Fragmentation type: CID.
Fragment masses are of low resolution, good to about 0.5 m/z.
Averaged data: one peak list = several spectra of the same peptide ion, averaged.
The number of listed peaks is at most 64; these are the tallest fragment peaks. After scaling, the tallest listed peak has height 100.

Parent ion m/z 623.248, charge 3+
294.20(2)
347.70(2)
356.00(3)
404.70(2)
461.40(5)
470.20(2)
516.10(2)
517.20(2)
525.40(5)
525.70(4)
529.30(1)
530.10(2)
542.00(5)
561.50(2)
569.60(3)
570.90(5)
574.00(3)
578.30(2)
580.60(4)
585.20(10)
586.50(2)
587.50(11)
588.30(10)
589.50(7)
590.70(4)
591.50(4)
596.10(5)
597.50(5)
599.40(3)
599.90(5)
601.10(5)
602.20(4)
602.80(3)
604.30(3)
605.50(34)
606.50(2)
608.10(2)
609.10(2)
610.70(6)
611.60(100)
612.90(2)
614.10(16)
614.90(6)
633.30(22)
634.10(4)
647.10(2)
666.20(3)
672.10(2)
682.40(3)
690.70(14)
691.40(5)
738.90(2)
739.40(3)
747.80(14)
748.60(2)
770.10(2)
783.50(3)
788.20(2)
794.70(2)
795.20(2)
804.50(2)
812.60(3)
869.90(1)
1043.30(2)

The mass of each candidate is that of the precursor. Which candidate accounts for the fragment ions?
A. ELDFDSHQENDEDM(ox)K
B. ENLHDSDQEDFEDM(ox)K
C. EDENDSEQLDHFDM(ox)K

The answer is C. Matches among the b and y ions: 6 for A, 9 for B and 12 for C.

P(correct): 99%
What each peak is: {"y7++": 461.40, "b4-H2O": 470.20, "y8++": 525.40, "b5-H2O": 585.20, "y10++": 633.30, "y11++": 690.70, "y12++": 747.80}